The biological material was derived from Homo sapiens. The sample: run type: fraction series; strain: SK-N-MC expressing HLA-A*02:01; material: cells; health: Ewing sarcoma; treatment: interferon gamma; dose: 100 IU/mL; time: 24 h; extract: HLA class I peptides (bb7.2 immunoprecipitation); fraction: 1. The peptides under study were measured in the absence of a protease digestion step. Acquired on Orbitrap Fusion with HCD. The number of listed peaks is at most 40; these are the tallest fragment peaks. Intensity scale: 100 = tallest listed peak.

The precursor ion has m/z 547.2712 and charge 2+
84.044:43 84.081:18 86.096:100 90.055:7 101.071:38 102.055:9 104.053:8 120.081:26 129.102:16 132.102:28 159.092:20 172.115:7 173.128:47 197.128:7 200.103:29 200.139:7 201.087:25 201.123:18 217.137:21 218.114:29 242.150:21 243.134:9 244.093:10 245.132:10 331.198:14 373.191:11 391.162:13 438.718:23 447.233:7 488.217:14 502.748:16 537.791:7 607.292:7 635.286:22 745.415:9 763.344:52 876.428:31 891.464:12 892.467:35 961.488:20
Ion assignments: 90.055 [y_1] | 218.114 [y_2] | 331.198 [y_3] | 245.132 [b_2] | 373.191 [b_3] | 488.217 [b_4] | 635.286 [b_5] | 763.344 [b_6] | 876.428 [b_7] | 200.103 [y_2-H2O] | 201.087 [y_2-NH3] | 217.137 [a_2] | 607.292 [a_5] | 242.150 [LQ internal] | 244.093 [QD internal] | 391.162 [QDF internal] | 84.044 [immonium Q-NH3] | 86.096 [immonium L/I] | 101.071 [immonium Q] | 104.053 [immonium M] | 120.081 [immonium F]
What it could be:
* MLQDFQIQA (0.99)
Elemental formula: C48H76N12O15S | Monoisotopic mass: 1092.5274 Da | Precursor mass error: +0.4 ppm | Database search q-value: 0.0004 | Source protein: V-type proton ATPase subunit S1 (ATP6AP1, Q15904) | Protein positions: 396-404 | Species: Homo sapiens | Observed mass: 1092.528 Da | Stretches of unproven order: M1-L2